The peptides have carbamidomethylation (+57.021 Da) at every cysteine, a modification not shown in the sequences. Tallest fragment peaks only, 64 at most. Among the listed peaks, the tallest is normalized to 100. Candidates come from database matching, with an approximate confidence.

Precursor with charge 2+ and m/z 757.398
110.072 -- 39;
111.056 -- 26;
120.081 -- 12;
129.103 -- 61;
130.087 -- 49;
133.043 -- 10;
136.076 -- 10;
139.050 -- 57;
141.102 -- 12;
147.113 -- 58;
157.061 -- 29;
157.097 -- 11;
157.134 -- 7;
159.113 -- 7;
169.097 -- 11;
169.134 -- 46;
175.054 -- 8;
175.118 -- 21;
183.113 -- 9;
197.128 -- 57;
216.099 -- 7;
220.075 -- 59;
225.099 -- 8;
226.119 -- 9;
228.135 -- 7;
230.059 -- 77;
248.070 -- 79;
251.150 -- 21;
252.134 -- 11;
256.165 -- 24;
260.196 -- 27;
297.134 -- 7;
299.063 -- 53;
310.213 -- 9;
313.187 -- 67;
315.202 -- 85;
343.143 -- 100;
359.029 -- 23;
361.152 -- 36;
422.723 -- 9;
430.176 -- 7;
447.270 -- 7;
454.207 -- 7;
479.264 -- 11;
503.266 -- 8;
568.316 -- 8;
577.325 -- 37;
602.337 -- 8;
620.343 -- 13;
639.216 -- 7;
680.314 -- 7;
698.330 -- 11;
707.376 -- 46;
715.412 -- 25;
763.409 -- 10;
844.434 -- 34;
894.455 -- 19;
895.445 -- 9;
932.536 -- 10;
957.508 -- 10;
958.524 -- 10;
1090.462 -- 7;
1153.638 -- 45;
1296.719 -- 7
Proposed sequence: CSIPVLHSSAAMLK
How sure: 99%
Modifications: only the fixed ones | Molecular formula: C65H112N18O19S2 | Calculated mass: 1512.7793 Da | Share of listed intensity explained: 60% | Bond coverage: 8 of 13 | Measured neutral mass: 1512.781 Da | Order not shown by the fragments: C1-S2, P4-V5, S9-M12
Interpreted peaks:
110.072 -- 39 [immonium H];
111.056 -- 26 [?];
120.081 -- 12 [?];
129.103 -- 61 [y1-H2O];
130.087 -- 49 [y1-NH3];
133.043 -- 10 [a1];
136.076 -- 10 [?];
139.050 -- 57 [?];
141.102 -- 12 [?];
147.113 -- 58 [y1];
157.061 -- 29 [?];
157.097 -- 11 [?];
157.134 -- 7 [?];
159.113 -- 7 [?];
169.097 -- 11 [?];
169.134 -- 46 [int PV-CO];
175.054 -- 8 [?];
175.118 -- 21 [?];
183.113 -- 9 [?];
197.128 -- 57 [int PV];
216.099 -- 7 [?];
220.075 -- 59 [a2];
225.099 -- 8 [int HS];
226.119 -- 9 [?];
228.135 -- 7 [?];
230.059 -- 77 [b2-H2O];
248.070 -- 79 [b2];
251.150 -- 21 [int LH];
252.134 -- 11 [?];
256.165 -- 24 [?];
260.196 -- 27 [y2];
297.134 -- 7 [?];
299.063 -- 53 [?];
310.213 -- 9 [int IPV];
313.187 -- 67 [?];
315.202 -- 85 [?];
343.143 -- 100 [b3-H2O];
359.029 -- 23 [?];
361.152 -- 36 [b3];
422.723 -- 9 [y8²⁺];
430.176 -- 7 [?];
447.270 -- 7 [int PVLH];
454.207 -- 7 [?];
479.264 -- 11 [y9²⁺];
503.266 -- 8 [?];
568.316 -- 8 [y11-H2O²⁺];
577.325 -- 37 [y11²⁺];
602.337 -- 8 [y6-H2O];
620.343 -- 13 [y6];
639.216 -- 7 [?];
680.314 -- 7 [?];
698.330 -- 11 [?];
707.376 -- 46 [y7];
715.412 -- 25 [?];
763.409 -- 10 [?];
844.434 -- 34 [y8];
894.455 -- 19 [b8];
895.445 -- 9 [?];
932.536 -- 10 [?];
957.508 -- 10 [y9];
958.524 -- 10 [?];
1090.462 -- 7 [?];
1153.638 -- 45 [y11];
1296.719 -- 7 [?]

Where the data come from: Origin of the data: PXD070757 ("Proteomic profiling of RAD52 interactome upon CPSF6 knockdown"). Derived from Homo sapiens. Enzymatic digestion was performed using trypsin. Fragment spectra were generated by HCD and measured on Q Exactive.